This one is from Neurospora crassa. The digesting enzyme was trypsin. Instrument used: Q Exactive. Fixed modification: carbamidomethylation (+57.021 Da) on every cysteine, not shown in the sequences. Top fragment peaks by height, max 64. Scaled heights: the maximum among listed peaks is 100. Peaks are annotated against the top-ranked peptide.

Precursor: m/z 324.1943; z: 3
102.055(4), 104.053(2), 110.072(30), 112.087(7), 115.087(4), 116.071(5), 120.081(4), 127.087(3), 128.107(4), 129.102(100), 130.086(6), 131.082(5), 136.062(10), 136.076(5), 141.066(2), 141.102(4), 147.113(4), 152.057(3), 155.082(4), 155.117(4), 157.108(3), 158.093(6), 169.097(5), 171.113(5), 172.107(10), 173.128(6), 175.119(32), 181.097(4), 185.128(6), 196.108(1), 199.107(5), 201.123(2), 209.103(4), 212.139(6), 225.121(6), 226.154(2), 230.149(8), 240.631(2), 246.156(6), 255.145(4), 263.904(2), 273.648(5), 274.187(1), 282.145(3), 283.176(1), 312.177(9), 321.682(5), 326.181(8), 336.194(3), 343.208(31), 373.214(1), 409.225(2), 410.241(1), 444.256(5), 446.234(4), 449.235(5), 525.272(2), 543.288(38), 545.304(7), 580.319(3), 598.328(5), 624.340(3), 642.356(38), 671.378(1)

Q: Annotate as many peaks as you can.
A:
| m/z | ion |
|---|---|
| 175.12 | y1 |
| 246.16 | y2 |
| 343.21 | y3 |
| 172.11 | y3²⁺ |
| 444.26 | y4 |
| 545.30 | y5 |
| 642.36 | y6 |
| 321.68 | y6²⁺ |
| 201.12 | b2 |
| 157.11 | y1-H2O |
| 158.09 | y1-NH3 |
| 326.18 | y3-NH3 |
| 624.34 | y6-H2O |
| 173.13 | a2 |
| 112.09 | imm(R-NH3) |

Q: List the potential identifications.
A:
* VTKPTTPAR (firm)